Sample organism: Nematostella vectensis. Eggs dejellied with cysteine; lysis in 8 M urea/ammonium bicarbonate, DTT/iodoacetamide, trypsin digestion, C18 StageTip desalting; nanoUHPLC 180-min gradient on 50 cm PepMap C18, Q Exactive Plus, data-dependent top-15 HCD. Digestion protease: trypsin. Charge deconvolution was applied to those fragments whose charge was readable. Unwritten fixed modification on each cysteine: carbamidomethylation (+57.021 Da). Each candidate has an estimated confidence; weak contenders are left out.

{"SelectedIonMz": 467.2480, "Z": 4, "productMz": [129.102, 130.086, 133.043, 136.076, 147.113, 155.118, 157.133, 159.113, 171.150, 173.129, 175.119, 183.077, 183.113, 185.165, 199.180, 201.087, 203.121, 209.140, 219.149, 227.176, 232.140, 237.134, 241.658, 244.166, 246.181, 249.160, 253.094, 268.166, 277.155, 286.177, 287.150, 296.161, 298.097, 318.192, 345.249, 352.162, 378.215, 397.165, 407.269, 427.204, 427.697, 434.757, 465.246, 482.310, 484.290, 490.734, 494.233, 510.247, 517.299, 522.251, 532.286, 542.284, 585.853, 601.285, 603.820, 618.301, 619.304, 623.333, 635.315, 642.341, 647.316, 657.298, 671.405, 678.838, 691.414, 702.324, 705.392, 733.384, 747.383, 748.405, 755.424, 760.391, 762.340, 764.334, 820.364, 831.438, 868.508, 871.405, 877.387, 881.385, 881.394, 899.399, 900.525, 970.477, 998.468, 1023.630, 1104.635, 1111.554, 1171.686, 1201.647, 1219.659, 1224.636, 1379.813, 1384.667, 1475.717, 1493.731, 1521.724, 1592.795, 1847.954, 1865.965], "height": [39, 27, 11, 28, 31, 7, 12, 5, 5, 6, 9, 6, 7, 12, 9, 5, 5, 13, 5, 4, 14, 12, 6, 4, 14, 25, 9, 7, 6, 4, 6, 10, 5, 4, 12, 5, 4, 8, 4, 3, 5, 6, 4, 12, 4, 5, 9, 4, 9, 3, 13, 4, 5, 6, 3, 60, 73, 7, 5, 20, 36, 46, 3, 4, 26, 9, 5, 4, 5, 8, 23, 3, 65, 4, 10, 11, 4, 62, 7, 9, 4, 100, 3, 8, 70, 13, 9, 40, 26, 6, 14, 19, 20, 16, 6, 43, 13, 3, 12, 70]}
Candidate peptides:
#1 FRLDDDHVILCHVVK | confident
PTMs: only the fixed ones | Molecular formula: C83H132N24O23S | Mass error: +0.6 ppm | Explained intensity: 56% | Backbone bonds with an ion: 11 of 14 | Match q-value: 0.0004 | Protein match: UspA domain-containing protein (NEMVEDRAFT_v1g237410, A7SPH1) | Position in protein: 28-42 | Measured neutral mass: 1864.963 Da | Order not fixed by the main ion series: F1-D4
Marked peaks: 129.102 (y1-H2O), 130.086 (y1-NH3), 133.043 (imm(C(cam))), 147.113 (y1), 173.129 (y3^2+), 241.658 (y4^2+), 246.181 (y2), 287.150 (b2-NH3), 345.249 (y3), 352.162 (int. DHV), 378.215 (y6^2+), 397.165 (int. CHV), 434.757 (y7^2+), 465.246 (int. DHVI), 482.310 (y4), 484.290 (y8^2+), 490.734 (b8-H2O^2+), 510.247 (int. LCHV), 532.286 (b4), 603.820 (b10-H2O^2+), 642.341 (y5), 647.316 (b5), 755.424 (y6), 762.340 (b6), 868.508 (y7), 871.405 (a7), 881.394 (b7-H2O), 899.399 (b7), 970.477 (a8), 998.468 (b8), 1104.635 (y9), 1111.554 (b9), 1201.647 (y10-H2O), 1219.659 (y10), 1224.636 (b10), 1384.667 (b11), 1493.731 (a12), 1521.724 (b12), 1865.965 (precursor)